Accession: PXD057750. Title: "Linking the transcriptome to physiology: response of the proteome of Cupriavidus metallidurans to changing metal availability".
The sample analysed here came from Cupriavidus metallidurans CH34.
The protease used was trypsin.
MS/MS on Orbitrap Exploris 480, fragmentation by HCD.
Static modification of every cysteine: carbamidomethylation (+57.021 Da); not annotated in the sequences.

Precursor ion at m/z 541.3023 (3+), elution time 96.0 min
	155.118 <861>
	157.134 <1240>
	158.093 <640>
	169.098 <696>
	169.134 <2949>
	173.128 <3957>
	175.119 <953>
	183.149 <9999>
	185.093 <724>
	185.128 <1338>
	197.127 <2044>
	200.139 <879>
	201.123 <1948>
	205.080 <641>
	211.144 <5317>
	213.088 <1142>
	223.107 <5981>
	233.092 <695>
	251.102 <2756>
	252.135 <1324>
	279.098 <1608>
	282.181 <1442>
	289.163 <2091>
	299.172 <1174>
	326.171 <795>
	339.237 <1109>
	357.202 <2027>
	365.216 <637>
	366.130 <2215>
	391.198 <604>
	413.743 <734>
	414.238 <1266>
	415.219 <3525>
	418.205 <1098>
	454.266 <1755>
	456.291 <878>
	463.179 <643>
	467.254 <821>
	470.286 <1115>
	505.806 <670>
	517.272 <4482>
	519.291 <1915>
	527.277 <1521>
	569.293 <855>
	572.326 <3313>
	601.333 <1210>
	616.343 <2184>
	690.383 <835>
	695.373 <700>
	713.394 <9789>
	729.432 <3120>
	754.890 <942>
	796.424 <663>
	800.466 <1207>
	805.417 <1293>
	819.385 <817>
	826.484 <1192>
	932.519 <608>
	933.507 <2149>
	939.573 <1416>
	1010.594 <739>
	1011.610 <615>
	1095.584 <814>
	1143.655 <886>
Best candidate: LANIDPATLPVVEGGR
Certainty: 99%
Close rivals: none close
Modifications: none
Monoisotopic mass: 1620.8835 Da
Precursor mass error: +1.0 ppm
Taxon: Cupriavidus metallidurans
Measured neutral mass: 1620.885 Da
Residues whose order the peaks leave open: L1-A2, I4-D5, P6-A7
Explained peaks: 157.134 (a2), 158.093 (y1-NH3), 175.119 (y1), 185.128 (b2), 289.163 (y3), 299.172 (b3), 326.171 (int(IDP)), 357.202 (y7 2+), 413.743 (y8 2+), 418.205 (y4), 517.272 (y5), 527.277 (b5), 616.343 (y6), 695.373 (b7), 713.394 (y7), 796.424 (b8), 826.484 (y8)